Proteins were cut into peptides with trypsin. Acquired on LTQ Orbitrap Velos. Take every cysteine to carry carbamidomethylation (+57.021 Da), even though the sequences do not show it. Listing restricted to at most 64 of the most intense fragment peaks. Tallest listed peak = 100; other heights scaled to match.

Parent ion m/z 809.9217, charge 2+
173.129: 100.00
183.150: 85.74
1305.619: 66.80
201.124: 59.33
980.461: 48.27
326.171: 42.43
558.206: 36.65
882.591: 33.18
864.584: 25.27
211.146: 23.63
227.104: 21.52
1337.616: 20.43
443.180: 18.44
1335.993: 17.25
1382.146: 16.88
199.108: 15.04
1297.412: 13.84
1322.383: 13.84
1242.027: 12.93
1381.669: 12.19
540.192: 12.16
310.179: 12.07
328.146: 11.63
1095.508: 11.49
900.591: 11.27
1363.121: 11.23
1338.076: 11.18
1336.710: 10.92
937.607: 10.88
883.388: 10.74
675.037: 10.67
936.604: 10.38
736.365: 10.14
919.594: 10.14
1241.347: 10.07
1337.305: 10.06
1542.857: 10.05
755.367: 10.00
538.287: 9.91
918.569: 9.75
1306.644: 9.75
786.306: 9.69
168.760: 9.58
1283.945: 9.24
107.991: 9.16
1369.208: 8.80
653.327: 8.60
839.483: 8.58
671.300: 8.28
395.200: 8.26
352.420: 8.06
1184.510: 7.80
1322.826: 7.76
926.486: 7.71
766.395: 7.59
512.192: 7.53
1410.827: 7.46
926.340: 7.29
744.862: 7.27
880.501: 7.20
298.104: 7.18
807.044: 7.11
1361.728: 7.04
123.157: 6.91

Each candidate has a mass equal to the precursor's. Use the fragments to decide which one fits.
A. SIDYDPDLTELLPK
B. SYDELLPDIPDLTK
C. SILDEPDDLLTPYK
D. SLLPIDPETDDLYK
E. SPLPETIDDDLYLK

SLLPIDPETDDLYK, option D. Matches (b and y ions) = 2 for A, 1 for B, 5 for C, 8 for D and 1 for E.

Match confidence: 99%
Matched peaks: 310.179 y2, 538.287 y4, 653.327 y5, 883.388 y7, 980.461 y8, 1305.619 y11, 766.395 y13^2, 201.124 b2, 736.365 y6-H2O, 173.129 a2, 326.171 int(PID), 443.180 int(DPET), 558.206 int(PETDD)